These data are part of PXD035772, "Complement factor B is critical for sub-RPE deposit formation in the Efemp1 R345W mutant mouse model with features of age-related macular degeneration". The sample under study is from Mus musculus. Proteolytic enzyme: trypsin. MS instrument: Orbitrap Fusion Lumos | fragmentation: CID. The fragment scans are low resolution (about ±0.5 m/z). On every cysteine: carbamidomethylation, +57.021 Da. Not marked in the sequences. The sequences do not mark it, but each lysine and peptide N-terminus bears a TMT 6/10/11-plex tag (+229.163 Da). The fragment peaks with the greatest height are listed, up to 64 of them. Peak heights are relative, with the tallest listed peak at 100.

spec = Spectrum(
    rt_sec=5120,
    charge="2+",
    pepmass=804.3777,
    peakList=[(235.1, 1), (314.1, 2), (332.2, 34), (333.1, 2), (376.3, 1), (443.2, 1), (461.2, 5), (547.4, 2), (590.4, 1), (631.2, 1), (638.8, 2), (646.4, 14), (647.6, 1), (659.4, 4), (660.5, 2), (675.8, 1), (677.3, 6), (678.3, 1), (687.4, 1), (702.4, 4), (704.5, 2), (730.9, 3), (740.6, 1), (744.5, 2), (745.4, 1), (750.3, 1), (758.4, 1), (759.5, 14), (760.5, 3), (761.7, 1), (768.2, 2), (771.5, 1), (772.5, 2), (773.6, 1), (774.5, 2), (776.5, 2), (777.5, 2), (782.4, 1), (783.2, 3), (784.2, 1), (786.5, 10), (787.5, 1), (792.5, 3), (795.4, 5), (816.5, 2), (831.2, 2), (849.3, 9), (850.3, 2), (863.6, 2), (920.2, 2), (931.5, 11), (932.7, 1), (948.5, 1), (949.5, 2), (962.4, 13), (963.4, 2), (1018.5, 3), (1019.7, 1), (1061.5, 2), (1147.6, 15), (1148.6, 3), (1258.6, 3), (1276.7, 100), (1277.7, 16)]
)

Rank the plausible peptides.
#1 ESTVLGDSEEPSE (confidence 99%)

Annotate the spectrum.
332.2 y3, 461.2 y4, 547.4 b3, 646.4 b4, 647.6 b4 M+1, 659.4 y6-H2O, 660.5 y6-H2O M+1, 677.3 y6, 678.3 y6 M+1, 759.5 b5, 760.5 b5 M+1, 792.5 y7, 795.4 prec-H2O(2+), 816.5 b6, 849.3 y8, 850.3 y8 M+1, 931.5 b7, 932.7 b7 M+1, 962.4 y9, 963.4 y9 M+1, 1018.5 b8, 1019.7 b8 M+1, 1147.6 b9, 1148.6 b9 M+1, 1258.6 b10-H2O, 1276.7 b10, 1277.7 b10 M+1

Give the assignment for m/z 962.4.
m/z 962.4 represents y9, namely the last 9 residues (LGDSEEPSE), charge 1+.

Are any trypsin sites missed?
No.

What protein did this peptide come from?
Rab proteins geranylgeranyltransferase component A 1 (Chm, Q9QXG2), residues 653 to 665.